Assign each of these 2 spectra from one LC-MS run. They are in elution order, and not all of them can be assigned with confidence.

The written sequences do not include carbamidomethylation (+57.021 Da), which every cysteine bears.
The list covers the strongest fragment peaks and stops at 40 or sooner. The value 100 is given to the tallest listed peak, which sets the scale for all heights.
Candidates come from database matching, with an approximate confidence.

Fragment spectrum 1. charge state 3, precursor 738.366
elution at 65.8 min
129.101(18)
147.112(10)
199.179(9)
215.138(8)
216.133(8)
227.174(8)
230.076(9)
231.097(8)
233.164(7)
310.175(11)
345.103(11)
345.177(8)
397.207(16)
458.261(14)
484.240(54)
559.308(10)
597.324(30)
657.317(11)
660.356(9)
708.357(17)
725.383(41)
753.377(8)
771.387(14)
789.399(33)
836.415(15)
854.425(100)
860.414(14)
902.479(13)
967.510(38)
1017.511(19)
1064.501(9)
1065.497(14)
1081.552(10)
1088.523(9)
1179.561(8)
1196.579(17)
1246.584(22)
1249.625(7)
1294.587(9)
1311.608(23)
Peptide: unassigned

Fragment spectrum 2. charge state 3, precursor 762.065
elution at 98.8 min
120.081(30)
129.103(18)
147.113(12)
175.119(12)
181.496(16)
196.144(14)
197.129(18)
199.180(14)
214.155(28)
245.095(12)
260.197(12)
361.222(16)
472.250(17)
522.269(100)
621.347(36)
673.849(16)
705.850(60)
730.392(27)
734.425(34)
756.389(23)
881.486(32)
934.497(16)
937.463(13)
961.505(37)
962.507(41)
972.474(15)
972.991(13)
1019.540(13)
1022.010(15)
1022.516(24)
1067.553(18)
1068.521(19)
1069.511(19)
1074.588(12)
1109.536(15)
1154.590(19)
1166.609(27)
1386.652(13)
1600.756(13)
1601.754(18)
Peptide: unknown
A peptide near this m/z would explain some peaks: QLVASGKPDSFSGEFLVPSYR, 3+, precursor 762.06. Ions: 175.119 -> y1, 522.269 -> y4, 881.486 -> y7, 1067.553 -> y9, 1154.590 -> y10, 1600.756 -> y14

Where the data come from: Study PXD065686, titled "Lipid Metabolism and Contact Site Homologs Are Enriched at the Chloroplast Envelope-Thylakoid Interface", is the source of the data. Species sampled: Lathyrus oleraceus. Protease: trypsin. Acquired on Orbitrap Eclipse.